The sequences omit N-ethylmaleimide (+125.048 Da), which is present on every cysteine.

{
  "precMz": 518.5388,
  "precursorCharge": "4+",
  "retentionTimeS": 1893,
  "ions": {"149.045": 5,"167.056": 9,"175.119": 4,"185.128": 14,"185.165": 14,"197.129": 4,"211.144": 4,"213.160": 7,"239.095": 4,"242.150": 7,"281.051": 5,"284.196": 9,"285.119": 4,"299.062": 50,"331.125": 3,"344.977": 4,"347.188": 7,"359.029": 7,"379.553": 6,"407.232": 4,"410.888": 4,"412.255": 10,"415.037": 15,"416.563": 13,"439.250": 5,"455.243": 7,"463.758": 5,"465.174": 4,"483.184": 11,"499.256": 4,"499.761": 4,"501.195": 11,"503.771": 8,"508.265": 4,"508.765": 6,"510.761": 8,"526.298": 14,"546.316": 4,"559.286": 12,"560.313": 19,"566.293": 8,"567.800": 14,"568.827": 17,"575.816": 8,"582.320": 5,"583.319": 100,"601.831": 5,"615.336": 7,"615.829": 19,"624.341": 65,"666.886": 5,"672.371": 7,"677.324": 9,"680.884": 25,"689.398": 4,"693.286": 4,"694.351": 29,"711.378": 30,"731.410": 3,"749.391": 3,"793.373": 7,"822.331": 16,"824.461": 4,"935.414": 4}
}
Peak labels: 185.13 is y1 +R(+10), 284.20 is y2 +V, 412.26 is y3 +Q, 526.30 is y4 +N, 583.32 is y5 +G, 711.38 is y6 +Q, 824.46 is y7 +I, 211.14 is b2 +LP, 503.77 is b8 2+, 560.31 is b9 2+ +L, 624.34 is b10 2+ +Q, 416.56 is b10 3+, 680.88 is b11 2+ +I, 566.29 is y5-NH3, 694.35 is y6-NH3, 615.34 is b10-H2O 2+, 615.83 is b10-NH3 2+, 672.37 is b11-NH3 2+, 242.15 is internal QL
Proposed sequence: LPHQK(+8)HEQLQIQGNQVR(+10) (high, 99%)
Mods: a heavy SILAC label on K5 and a heavy SILAC label on R17
Formula: C76[13C]12H145N25[15N]6O26
Calculated monoisotopic mass: 2070.1202 Da
Error: +2.9 ppm
Bond coverage: 10 of 16
Precursor neutral mass: 2070.126 Da
Order not shown by the fragments: L1-P2, H3-Q8

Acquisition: The sample under study is from Drosophila melanogaster. The protein sample was treated with trypsin for digestion. How were the spectra acquired? On Q Exactive Plus, using HCD.